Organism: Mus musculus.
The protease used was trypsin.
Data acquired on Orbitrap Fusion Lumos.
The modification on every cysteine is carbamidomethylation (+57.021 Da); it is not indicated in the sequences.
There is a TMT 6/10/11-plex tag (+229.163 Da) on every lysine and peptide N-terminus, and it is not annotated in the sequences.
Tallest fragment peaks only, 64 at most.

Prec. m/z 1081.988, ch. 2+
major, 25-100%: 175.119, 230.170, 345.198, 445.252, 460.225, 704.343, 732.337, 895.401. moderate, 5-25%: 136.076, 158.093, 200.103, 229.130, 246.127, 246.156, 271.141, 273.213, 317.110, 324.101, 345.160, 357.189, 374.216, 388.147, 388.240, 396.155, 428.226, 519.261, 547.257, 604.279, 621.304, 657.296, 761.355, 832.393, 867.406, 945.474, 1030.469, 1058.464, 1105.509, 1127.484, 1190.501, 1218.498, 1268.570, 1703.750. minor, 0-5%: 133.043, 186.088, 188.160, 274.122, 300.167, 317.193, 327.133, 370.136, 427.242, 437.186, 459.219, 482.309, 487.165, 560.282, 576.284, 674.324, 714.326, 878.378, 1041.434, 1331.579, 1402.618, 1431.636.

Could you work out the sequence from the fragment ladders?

The precursor m/z of 1081.988 at charge 2+ translates to a neutral mass of 2161.961 Da.

y ions, from the C-terminus, starting at water plus a proton (19.018):
y1 175.119: +156.101 = R
y2 246.156: +71.037 = A
y3 317.193: +71.037 = A
y4 374.216: +57.023 = G
y5 445.252: +71.036 = A
y6 560.282: +115.030 = D
y7 674.324: +114.042 = N
y8 761.355: +87.031 = S
y9 832.393: +71.038 = A
y10 945.474: +113.081 = L/I
y11 1105.509: +160.035 = C(+57.02)
y12 1268.570: +163.061 = Y
y13 1431.636: +163.066 = Y
y(n) 1703.750: +272.114 = an unresolved gap
Remainder from the last y ion to MH+: 459.22 = perhaps D + D, after taking off the terminal +229.16

b series, N-terminal end first, starting from the mass of a proton (1.007):
b1 345.198: +344.191 = D with the terminal +229.16
b2 460.225: +115.027 = D
b3 547.257: +87.032 = S
b4 604.279: +57.022 = G
b5 732.337: +128.058 = Q
b6 895.401: +163.064 = Y
b7 1058.464: +163.063 = Y
b8 1218.498: +160.034 = C(+57.02)
b9 1331.579: +113.081 = L/I
b10 1402.618: +71.039 = A

Peptide: DDSGQYYCIASNDAGAAR | calculated mass: 2161.954 Da. The ladders do not distinguish L from I.

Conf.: 0.99
Fragment ions: 175.119 y1+, 246.156 y2+, 317.193 y3+, 374.216 y4+, 445.252 y5+, 560.282 y6+, 674.324 y7+, 761.355 y8+, 832.393 y9+, 945.474 y10+, 1105.509 y11+, 1268.570 y12+, 1431.636 y13+, 1703.750 y16+, 345.198 b1+, 460.225 b2+, 547.257 b3+, 604.279 b4+, 732.337 b5+, 895.401 b6+, 1058.464 b7+, 1218.498 b8+, 1331.579 b9+, 1402.618 b10+, 158.093 y1-NH3+, 229.130 y2-NH3+, 300.167 y3-NH3+, 357.189 y4-NH3+, 428.226 y5-NH3+, 657.296 y7-NH3+, 714.326 b5-H2O+, 878.378 b6-NH3+, 1041.434 b7-NH3+, 519.261 a3+, 576.284 a4+, 704.343 a5+, 867.406 a6+, 1030.469 a7+, 1190.501 a8+, 186.088 int GQ, 200.103 int AGA, 246.127 int CI-CO, 271.141 int AGAA, 274.122 int CI, 317.110 int SND, 324.101 int YC, 327.133 int YY, 345.160 int CIA, 388.147 int DSGQ, 437.186 int YCI, 487.165 int YYC, 133.043 imm. C(cam), 136.076 imm. Y, 230.170 intact tag